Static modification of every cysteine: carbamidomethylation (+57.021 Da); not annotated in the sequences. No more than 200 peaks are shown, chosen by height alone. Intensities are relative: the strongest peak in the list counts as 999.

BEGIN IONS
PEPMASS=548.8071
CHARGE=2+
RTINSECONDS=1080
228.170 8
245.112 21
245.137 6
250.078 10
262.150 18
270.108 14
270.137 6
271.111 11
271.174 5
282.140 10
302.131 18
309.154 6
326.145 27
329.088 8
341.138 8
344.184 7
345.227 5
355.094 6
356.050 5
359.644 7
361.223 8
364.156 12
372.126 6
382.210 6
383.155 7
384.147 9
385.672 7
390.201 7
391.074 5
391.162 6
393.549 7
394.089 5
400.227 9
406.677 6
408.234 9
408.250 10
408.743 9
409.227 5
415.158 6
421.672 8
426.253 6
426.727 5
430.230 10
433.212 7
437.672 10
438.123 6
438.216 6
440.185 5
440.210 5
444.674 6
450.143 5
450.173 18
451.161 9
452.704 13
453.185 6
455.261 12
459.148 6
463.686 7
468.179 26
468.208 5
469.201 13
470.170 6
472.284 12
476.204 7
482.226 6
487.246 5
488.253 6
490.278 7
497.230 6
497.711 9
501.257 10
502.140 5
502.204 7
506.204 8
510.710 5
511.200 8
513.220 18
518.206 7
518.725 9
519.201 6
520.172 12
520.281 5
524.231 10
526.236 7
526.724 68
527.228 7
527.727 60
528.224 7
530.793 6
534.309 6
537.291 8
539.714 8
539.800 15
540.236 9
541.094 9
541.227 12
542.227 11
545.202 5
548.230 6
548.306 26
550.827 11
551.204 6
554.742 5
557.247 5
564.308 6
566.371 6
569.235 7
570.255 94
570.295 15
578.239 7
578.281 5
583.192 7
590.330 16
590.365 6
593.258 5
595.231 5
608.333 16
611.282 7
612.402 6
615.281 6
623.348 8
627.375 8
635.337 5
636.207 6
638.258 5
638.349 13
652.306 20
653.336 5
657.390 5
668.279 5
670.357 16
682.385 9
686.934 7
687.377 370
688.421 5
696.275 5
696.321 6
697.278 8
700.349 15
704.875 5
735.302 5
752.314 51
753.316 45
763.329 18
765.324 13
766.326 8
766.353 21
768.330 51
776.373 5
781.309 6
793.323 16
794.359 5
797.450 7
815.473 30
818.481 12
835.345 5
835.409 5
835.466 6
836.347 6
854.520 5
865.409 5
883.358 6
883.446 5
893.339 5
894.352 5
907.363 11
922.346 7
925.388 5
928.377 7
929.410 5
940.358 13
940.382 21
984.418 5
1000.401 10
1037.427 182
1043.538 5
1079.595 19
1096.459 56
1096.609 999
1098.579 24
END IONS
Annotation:
ion	m/z
y2 +SR	262.15
y3 +V	361.22
y5 +TQ	590.33
y6 +P	687.38
y7 +K	815.47
b3 +[Gln->pyro-Glu]-QAV	282.14
b6 +KPT	608.33
b8 +QV	835.47
y6-NH3	670.36
b8-H2O++	409.23
precursor-H2O++	539.80
precursor	1096.61
Sequence: [Gln->pyro-Glu]-QAVKPTQVSR
Estimated probability: 0.99
Close rivals: -
Modifications: cyclisation to pyroglutamate on the N-terminus
Monoisotopic mass: 1095.6037 Da
Mass error: -3.7 ppm
Protein match: ABC transporter ATP-binding protein (CCNA_01769, A0A0H3C913)
Position in protein: 523-532
Precursor neutral mass: 1095.600 Da

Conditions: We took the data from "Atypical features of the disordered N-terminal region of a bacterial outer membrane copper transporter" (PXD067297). Source organism: Caulobacter vibrioides NA1000. Conditions of this sample: strain: NA1000; medium: PYE. The protease used was trypsin. Acquired on timsTOF Pro.